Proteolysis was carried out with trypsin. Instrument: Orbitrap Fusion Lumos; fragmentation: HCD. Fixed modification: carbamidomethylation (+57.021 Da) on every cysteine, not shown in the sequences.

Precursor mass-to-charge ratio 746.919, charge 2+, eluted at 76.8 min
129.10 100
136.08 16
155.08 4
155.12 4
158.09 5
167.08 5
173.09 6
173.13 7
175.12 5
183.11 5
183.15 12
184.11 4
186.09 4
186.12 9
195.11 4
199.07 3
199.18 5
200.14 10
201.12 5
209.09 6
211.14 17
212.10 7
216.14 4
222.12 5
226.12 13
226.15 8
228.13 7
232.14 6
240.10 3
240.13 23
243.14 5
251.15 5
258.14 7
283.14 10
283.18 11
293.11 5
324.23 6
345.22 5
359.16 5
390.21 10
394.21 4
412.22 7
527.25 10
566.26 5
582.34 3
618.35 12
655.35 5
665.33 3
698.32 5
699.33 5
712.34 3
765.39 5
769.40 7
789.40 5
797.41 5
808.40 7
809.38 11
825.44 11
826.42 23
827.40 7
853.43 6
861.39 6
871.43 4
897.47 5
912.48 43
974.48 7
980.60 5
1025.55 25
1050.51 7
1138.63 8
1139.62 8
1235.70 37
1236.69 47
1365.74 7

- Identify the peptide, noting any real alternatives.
  KEPLISGWLFFR
Certainty: confident

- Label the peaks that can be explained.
  158.09 is y1-17 | 175.12 is y1 | 240.13 is b2-18 | 258.14 is b2 | 324.23 is PLI internal | 582.34 is y4 | 618.35 is y10^2 | 825.44 is y6 | 912.48 is y7 | 1025.55 is y8 | 1138.63 is y9 | 1139.62 is y9 isotope | 1235.70 is y10

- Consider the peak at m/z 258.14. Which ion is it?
  The identity of the m/z 258.14 peak is b2: the first 2 residues (KE), charge 1+.

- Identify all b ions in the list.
  b2.

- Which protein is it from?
  Sarcoplasmic/endoplasmic reticulum calcium ATPase 1 (Atp2a1, Q8R429), residues 825 to 836 (shared; other genes: 1).